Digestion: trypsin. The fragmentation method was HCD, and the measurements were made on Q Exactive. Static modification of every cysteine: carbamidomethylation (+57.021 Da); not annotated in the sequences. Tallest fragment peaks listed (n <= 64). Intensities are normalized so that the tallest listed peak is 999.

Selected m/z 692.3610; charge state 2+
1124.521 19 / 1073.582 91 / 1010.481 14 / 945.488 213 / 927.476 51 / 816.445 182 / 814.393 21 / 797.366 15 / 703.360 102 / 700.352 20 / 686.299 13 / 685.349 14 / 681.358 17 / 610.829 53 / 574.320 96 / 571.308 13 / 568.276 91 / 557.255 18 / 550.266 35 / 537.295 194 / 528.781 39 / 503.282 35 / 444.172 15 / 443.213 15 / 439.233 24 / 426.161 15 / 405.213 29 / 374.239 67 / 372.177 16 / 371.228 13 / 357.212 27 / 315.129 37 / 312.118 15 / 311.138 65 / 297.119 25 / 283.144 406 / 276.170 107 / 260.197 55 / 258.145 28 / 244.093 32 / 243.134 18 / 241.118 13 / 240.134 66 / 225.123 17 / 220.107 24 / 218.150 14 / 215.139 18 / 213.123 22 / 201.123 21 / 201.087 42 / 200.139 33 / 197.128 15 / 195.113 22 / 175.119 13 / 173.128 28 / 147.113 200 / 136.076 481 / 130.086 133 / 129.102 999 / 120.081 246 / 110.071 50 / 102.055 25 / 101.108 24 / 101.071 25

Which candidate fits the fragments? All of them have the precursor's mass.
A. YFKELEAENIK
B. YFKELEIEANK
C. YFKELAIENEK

Which one? A, YFKELEAENIK. Matched b and y ions by option: 17 for A, 12 for B and 11 for C.

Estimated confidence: secure
Matched peaks: y1 147.113, y2 260.197, y3 374.239, y4 503.282, y5 574.320, y6 703.360, y7 816.445, y8 945.488, y9 1073.582, y9++ 537.295, y10++ 610.829, b2 311.138, b3 439.233, b4 568.276, b5 681.358, b8 1010.481, b9 1124.521, y1-H2O 129.102, y1-NH3 130.086, y3-NH3 357.212, y6-H2O 685.349, y8-H2O 927.476, y9-NH3++ 528.781, b4-H2O 550.266, a2 283.144, internal-EA 201.087, internal-EL-CO 215.139, internal-EL-H2O 225.123, internal-KE-H2O 240.134, internal-EL 243.134, internal-EN 244.093, internal-KE 258.145, internal-FK 276.170, internal-AEN-H2O 297.119, internal-AEN 315.129, internal-KEL 371.228, internal-ELE 372.177, internal-FKE 405.213, internal-ELEA 443.213, internal-EAEN 444.172, imm(K) 101.108, imm(E) 102.055, imm(F) 120.081, imm(Y) 136.076